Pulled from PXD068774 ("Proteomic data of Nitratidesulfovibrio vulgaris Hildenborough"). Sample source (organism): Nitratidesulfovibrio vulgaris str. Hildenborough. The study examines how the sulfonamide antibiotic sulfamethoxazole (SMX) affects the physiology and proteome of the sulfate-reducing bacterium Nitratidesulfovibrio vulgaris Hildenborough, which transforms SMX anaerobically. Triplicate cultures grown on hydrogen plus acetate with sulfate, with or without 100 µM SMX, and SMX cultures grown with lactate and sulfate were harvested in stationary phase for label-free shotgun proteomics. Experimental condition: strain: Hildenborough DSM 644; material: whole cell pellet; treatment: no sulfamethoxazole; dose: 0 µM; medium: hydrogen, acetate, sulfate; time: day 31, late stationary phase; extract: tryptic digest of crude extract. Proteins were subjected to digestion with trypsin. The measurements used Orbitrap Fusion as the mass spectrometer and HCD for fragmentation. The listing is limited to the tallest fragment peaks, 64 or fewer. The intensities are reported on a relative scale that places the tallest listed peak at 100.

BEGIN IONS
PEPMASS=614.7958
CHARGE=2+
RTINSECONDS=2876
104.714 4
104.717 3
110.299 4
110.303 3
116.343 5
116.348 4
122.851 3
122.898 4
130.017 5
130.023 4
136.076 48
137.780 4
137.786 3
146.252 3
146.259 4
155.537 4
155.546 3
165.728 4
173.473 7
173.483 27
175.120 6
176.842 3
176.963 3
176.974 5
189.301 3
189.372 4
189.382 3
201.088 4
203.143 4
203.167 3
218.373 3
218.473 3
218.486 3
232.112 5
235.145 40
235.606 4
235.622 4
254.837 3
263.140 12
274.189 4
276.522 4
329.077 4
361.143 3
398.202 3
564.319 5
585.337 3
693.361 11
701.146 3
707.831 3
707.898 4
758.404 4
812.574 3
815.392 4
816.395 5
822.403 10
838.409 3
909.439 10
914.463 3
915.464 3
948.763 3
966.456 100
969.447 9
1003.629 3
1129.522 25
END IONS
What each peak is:
ion	m/z
y_1	175.120
y_4	564.319
y_5	693.361
y_6	822.403
y_7	909.439
y_8	966.456
y_9	1129.522
b_2	263.140
a_2	235.145
immonium Y	136.076
Candidates:
  VYGSEEFIER (confidence 99%)
Mods: none; Bonds covered: 7 of 9; Source protein: Hemolysin-type calcium-binding repeat protein (DVU_1012, Q72DB7); Location: 486-495; Observed mass: 1227.577 Da; Residues the ladder does not order: F7-E9